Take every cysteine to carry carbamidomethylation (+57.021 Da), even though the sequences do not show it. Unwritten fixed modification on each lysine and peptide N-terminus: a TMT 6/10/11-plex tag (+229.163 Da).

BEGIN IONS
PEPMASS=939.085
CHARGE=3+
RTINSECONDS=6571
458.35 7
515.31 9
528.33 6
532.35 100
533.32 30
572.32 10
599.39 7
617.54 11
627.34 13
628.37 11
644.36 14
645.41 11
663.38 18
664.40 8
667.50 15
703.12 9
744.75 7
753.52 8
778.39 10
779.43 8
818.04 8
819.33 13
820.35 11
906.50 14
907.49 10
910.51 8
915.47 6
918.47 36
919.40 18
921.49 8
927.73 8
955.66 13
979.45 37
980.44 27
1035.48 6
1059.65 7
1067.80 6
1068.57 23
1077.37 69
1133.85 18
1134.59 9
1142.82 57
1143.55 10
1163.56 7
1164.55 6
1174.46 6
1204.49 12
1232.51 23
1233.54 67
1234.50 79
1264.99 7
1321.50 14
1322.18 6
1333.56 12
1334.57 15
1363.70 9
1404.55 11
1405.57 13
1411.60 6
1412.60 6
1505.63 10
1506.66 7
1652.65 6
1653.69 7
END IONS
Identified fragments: 532.35 y4 | 663.38 y5 +M | 778.39 y6 +D | 906.50 y7 +Q | 1035.48 y8 +E | 1163.56 y9 +Q | 1411.60 y11 +TM(ox) | 918.47 y15++ | 458.35 b2 +DI | 572.32 b3 +N | 819.33 b5 +SC | 979.45 b6 +C | 1204.49 b8 +PQ | 1333.56 b9 +E | 667.50 b9++ | 1404.55 b10 +A | 703.12 b10++ | 1505.63 b11 +T | 753.52 b11++ | 1652.65 b12 +M(ox) | 955.66 b14++ +QE | 1077.37 b16++ +QD | 1142.82 b17++ +M | 1264.99 b19++ +PF | 1321.50 b20++ +L | 515.31 y4-NH3 | 818.04 b12-H2O++ | 533.32 y4 iso1 | 664.40 y5 iso1 | 907.49 y7 iso1 | 980.44 b6 iso1 | 1164.55 y9 iso1 | 1412.60 y11 iso1 | 1506.66 b11 iso1 | 1653.69 b12 iso1
Leading candidate: DINSCCPQEATM(ox)QEQDMPFLR
P(correct): 99%
Also possible: nothing close
Chemical formula: C112[13C]4H184N31[15N]O41S4
Share of listed intensity explained: 59%
Backbone bonds with an ion: 16 of 20
Residues the ladder does not order: D1-I2, S4-C5, P7-Q8, P18-F19

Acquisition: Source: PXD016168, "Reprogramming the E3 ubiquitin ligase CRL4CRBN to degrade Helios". Organism: Homo sapiens. The sample: run type: fraction series; strain: Jurkat; material: cells; health: T-cell acute lymphoblastic leukemia cell line; time: 4 hours; tmt channels: vehicle (DMSO) x3, ALV1 1 µM, ALV2 1 µM; fraction: 3. Digestion: trypsin. Run on Orbitrap Fusion Lumos, fragmented with CID. Low-resolution MS/MS; allow 0.5 m/z on fragment masses.